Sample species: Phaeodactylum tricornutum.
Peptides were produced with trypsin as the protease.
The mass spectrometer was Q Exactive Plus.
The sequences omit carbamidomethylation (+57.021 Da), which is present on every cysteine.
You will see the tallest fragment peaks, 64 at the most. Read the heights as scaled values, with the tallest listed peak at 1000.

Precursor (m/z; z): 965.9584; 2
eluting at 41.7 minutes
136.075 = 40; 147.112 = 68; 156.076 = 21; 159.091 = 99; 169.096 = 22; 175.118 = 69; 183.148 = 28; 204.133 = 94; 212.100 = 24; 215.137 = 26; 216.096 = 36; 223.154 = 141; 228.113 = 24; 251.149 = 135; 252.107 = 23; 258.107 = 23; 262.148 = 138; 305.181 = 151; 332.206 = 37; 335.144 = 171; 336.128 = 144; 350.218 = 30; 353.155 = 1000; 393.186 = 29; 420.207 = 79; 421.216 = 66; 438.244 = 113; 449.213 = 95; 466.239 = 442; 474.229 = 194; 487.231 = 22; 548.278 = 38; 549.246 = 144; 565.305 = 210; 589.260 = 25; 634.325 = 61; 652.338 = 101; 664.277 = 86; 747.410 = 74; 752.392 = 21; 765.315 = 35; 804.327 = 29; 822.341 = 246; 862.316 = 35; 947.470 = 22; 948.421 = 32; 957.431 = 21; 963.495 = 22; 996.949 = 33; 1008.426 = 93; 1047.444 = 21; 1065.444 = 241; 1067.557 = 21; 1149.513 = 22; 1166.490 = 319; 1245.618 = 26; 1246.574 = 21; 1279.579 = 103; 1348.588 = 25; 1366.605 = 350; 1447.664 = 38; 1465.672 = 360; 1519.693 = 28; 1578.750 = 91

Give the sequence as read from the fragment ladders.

Neutral mass 1929.902 Da (precursor m/z 965.9584, 2+).

In the y series, reading runs from the C-terminus and begins at water plus a proton (19.018):
y1 147.112: +128.094 = K
y2 204.133: +57.021 = G
y3 305.181: +101.048 = T
y4 420.207: +115.026 = D
y5 549.246: +129.039 = E
y6 664.277: +115.031 = D
y7 765.315: +101.038 = T
y8 822.341: +57.026 = G
y9 1008.426: +186.085 = W
y10 1065.444: +57.018 = G
y11 1166.490: +101.046 = T
y12 1279.579: +113.089 = L/I
y13 1366.605: +87.026 = S
y14 1465.672: +99.067 = V
y15 1578.750: +113.078 = L/I
Subtract the last y ion from the whole peptide (MH+): 352.16 = residues left unassigned

b series, reading in from the N-terminus, initial value a proton (1.007):
b2 216.096: +215.089 = a mass that would fit N + T, or Q + S
b3 353.155: +137.059 = H
b4 466.239: +113.084 = L/I
b5 565.305: +99.066 = V
b6 652.338: +87.033 = S

Reading, N- to C-terminus: <gap 215.089>HLVSLTGWGTDEDTGK (unresolved stretches are given as masses). L is written for L/I.

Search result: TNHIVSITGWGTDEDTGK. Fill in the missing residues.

Gap 215.089 -> TN (215.091)
The whole peptide comes to 1929.907 Da, against 1929.902 measured.

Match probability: 99%
Fragment matches: 353.16 b3; 466.24 b4; 1465.67 y14; 1366.61 y13; 1166.49 y11; 822.34 y8; 1065.44 y10; 565.31 b5; 335.14 b3-H2O; 305.18 y3; 336.13 b3-NH3; 549.25 y5; 223.15 int HI-CO; 251.15 int HI; 438.24 a4; 1279.58 y12; 652.34 b6; 159.09 immonium W; 449.21 b4-NH3; 204.13 y2; 1008.43 y9; 1578.75 y15; 664.28 y6; 420.21 y4; 747.41 b7-H2O; 147.11 y1; 634.33 b12++; 1447.66 y14-H2O; 548.28 b5-NH3; 216.10 b2; 765.32 y7; 350.22 int HIV; 804.33 y8-H2O; 215.14 int IT; 1348.59 y13-H2O; 252.11 int NH